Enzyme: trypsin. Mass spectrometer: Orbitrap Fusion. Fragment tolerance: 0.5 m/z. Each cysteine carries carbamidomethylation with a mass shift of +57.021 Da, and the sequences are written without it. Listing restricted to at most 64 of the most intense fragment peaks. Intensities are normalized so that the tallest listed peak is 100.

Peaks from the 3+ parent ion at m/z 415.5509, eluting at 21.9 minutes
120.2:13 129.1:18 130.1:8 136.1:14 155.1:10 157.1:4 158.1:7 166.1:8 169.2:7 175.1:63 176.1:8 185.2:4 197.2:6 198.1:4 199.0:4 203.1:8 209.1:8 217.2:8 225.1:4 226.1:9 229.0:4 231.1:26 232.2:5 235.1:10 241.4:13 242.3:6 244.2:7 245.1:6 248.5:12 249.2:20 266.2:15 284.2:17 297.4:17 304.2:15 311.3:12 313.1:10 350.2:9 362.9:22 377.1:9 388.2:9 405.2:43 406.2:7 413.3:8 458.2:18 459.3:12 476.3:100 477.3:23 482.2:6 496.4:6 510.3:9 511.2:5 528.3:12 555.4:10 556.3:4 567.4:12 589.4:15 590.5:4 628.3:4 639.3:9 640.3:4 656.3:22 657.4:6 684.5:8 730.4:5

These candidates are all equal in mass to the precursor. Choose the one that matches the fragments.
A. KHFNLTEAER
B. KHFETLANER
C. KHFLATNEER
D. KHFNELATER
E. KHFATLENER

Pick D, KHFNELATER.

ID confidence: very high
Annotation: 120.2 imm(F), 158.1 y1-NH3, 175.1 y1, 203.1 y3 2+, 249.2 b2-NH3, 266.2 b2, 304.2 y2, 388.2 y3-NH3, 405.2 y3, 406.2 y3 isotope, 413.3 b3, 458.2 y4-H2O, 476.3 y4, 477.3 y4 isotope, 510.3 b4-NH3, 589.4 y5, 590.5 y5 isotope, 656.3 b5, 657.4 b5 isotope